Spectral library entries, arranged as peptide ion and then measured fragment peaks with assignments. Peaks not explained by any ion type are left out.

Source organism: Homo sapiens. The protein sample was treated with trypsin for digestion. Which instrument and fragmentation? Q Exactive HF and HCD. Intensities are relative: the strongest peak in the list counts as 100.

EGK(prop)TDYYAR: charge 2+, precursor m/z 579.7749
84.045 / 4 <imm E-18>
102.055 / 3 <a1>
136.076 / 4 <imm Y>
169.061 / 4 <b2-18>
175.119 / 22 <y1>
242.151 / 6 <internal-GK(prop)>
246.157 / 17 <y2>
286.177 / 6 <internal-K(prop)T>
353.182 / 59 <b3-18>
371.193 / 19 <b3>
392.195 / 3 <y3-17>
409.220 / 28 <y3>
454.228 / 9 <b4-18>
477.739 / 6 <y7-18^2+>
486.745 / 6 <y7^2+>
506.248 / 4 <y8-18^2+>
569.255 / 7 <b5-18>
572.284 / 48 <y4>
687.310 / 60 <y5>
770.349 / 7 <y6-18>
788.359 / 100 <y6>
972.482 / 5 <y7>
Estimated probability: 0.90

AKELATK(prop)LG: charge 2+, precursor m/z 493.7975
84.082 / 48 <imm K-17>
86.097 / 100 <imm L/I>
189.124 / 26 <y2>
200.140 / 11 <b2>
270.218 / 6 <internal-K(prop)L-28>
286.176 / 13 <internal-TK(prop)>
298.214 / 5 <internal-K(prop)L>
329.182 / 6 <b3>
339.203 / 9 <internal-ATK(prop)-18>
357.214 / 6 <internal-ATK(prop)>
373.244 / 4 <y3>
390.736 / 7 <b7-18^2+>
399.741 / 5 <b7^2+>
442.268 / 9 <b4>
485.308 / 4 <a5>
513.304 / 14 <b5>
596.342 / 11 <b6-18>
614.355 / 12 <b6>
780.463 / 12 <b7-18>
798.474 / 19 <b7>
Estimated probability: 0.90

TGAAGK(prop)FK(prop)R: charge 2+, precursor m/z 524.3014
74.061 / 20 <a1>
101.072 / 6 <internal-GA-28>
112.087 / 4 <imm R-17>
115.087 / 10 <internal-AA-28>
129.066 / 8 <internal-GA>
131.082 / 17 <a2>
143.082 / 7 <internal-AA>
159.077 / 87 <b2>
175.120 / 28 <y1>
212.103 / 10 <b3-18>
230.114 / 68 <b3>
242.150 / 8 <internal-GK(prop)>
301.151 / 8 <b4>
313.188 / 10 <internal-AGK(prop)>
345.719 / 5 <y4^2+>
359.240 / 11 <y2>
374.230 / 11 <y5^2+>
409.748 / 17 <y6^2+>
506.311 / 45 <y3>
690.431 / 24 <y4>
747.454 / 100 <y5>
818.490 / 67 <y6>
889.525 / 19 <y7>
946.546 / 14 <y8>
Estimated probability: 0.90

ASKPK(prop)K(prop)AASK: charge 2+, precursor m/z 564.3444
84.082 / 22 <imm K-17>
129.103 / 100 <y1-18>
130.086 / 4 <y1-17>
131.082 / 3 <a2>
147.113 / 9 <y1>
159.077 / 3 <b2>
216.135 / 20 <y2-18>
234.146 / 10 <y2>
269.161 / 5 <b3-18>
282.181 / 5 <internal-PK(prop)>
305.183 / 4 <y3>
376.220 / 5 <y4>
421.261 / 20 <y7^2+>
466.305 / 8 <internal-PK(prop)K(prop)>
485.309 / 20 <y8^2+>
528.823 / 5 <y9^2+>
537.341 / 6 <internal-PK(prop)K(prop)A>
555.340 / 4 <p-18^2+>
560.343 / 6 <y5>
695.408 / 3 <internal-PK(prop)K(prop)AAS>
744.466 / 4 <y6>
823.499 / 5 <b7>
841.516 / 71 <y7>
Estimated probability: 0.90